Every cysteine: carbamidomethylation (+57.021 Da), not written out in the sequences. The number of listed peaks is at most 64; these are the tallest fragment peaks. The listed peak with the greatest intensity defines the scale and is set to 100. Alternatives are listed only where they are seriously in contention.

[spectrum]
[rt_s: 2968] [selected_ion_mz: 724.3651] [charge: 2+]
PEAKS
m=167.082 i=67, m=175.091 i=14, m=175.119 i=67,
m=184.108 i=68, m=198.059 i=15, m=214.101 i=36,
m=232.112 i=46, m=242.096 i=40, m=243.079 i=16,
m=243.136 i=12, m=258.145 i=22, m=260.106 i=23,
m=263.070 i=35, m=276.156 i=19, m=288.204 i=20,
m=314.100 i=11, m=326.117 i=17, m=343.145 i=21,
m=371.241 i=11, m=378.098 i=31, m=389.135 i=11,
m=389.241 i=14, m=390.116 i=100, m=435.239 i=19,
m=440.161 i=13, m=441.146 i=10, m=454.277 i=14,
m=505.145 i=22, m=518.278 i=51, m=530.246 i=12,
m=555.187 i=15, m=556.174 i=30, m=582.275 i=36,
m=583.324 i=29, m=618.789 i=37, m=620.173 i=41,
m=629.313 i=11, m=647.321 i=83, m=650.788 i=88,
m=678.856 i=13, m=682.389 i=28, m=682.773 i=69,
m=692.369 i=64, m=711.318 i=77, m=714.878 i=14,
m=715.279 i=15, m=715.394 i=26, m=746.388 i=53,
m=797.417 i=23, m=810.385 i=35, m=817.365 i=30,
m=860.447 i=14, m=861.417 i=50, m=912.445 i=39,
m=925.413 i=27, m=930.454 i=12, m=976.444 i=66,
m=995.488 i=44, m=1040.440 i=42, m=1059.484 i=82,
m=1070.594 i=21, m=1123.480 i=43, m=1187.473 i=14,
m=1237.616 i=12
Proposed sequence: M(+15.99)RNDNGIIEIEK (0.90)
Formula: C59H102N18O22S | Calculated mass: 1446.7137 Da | Backbone bonds with an ion: 4 of 11 | Order taken from the database: M1-I7, E11-K12
Labelled peaks:
m/z 258.145: y2-H2O
m/z 276.156: y2
m/z 389.241: y3
m/z 518.278: y4
m/z 530.246: b9^2
m/z 692.369: parent-CH4SO^2
m/z 817.365: b7
m/z 912.445: b8-H2O
m/z 930.454: b8
m/z 995.488: b9-CH4SO
m/z 1059.484: b9
m/z 1237.616: b11-CH4SO

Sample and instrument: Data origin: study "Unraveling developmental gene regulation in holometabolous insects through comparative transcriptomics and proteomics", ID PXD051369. Sample source (organism): Bombyx mori. Recorded for this sample: material: whole animal; time: pupa, day 3 post-pupation; stage: pupa. The protein sample was treated with trypsin for digestion. Instrument: Orbitrap Exploris 480, HCD.